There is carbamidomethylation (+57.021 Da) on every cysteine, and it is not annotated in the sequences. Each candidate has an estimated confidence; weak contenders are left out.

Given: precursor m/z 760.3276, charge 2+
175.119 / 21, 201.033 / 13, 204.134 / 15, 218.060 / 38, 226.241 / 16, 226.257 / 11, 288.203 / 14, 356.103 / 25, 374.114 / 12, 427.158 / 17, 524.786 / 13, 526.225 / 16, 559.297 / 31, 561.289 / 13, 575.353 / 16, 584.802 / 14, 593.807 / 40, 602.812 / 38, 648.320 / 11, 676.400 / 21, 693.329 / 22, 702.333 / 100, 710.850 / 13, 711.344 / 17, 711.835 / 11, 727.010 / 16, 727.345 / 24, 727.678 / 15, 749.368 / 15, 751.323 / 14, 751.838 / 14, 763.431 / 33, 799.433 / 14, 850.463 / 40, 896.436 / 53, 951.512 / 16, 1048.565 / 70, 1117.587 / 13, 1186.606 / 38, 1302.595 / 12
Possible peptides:
1) GCSS(ph)PTSSTSSILR - 99%
Mass error: +1.4 ppm
Cleavages seen: 9 of 13
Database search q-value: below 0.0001
Stretches of unproven order: G1-C2, S3-S4, S10-I12
Annotation: 175.12 y1, 288.20 y2, 575.35 y5, 676.40 y6, 763.43 y7, 850.46 y8, 951.51 y9, 1048.57 y10, 524.79 y10²⁺, 1302.60 y12, 218.06 b2, 1117.59 y11-H3PO4, 559.30 y11-H3PO4²⁺, 602.81 y12-H3PO4²⁺, 374.11 b4-H3PO4, 711.34 precursor-H3PO4²⁺, 751.32 precursor-H2O²⁺

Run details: The sample analysed here came from Arabidopsis thaliana. Experimental condition: strain: Col-0; genotype: wild type; material: shoot; treatment: abscisic acid (ABA); dose: 50 µM; time: 90 min; extract: phosphopeptide enrichment (HAMMOC). The digestion used trypsin. Run on Q Exactive, fragmented with HCD.